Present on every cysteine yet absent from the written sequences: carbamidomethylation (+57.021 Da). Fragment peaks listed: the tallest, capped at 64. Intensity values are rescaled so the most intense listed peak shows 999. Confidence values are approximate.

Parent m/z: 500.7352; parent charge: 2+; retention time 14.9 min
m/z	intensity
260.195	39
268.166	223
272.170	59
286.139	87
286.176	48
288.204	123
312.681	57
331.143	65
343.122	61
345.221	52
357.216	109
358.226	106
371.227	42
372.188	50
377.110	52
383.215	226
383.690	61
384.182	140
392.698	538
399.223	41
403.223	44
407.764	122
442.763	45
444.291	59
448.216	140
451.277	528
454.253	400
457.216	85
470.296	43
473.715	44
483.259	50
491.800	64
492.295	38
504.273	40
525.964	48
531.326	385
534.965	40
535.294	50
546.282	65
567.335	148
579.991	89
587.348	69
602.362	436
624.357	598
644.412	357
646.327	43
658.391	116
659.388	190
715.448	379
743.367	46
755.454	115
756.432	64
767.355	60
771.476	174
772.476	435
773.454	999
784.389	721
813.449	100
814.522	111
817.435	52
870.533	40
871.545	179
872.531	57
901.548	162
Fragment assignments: y3 at 383.215, y4 at 454.253, y5 at 567.335, y6 at 624.357, y6^2 at 312.681, y7 at 784.389, y7^2 at 392.698, y8^2 at 457.216, b3 at 377.110, y7-17 at 767.355, y7-17^2 at 384.182, y8-18^2 at 448.216, internal CGL at 331.143
Possible peptides:
* SECGLAHAR 0.99
Modified residues: only the fixed ones; Chemical formula: C39H65N15O14S; Theoretical neutral mass: 999.4556 Da; Intensity explained: 32%; Cleavages seen: 6 of 8; Protein: Ferric uptake regulation protein (MXAN_3702, Q1D635); Location: 88-96; Species: Myxococcus xanthus; Specificity: one end was not made by the enzyme; Order not shown by the fragments: H7-R9

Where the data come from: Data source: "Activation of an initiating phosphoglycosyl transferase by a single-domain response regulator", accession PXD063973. The sample analysed here came from Myxococcus xanthus DK 1622. The sample: strain: DK1622 background; material: cells. Protease for the digest: trypsin. Instrument: Orbitrap Exploris 480 (fragmentation by HCD).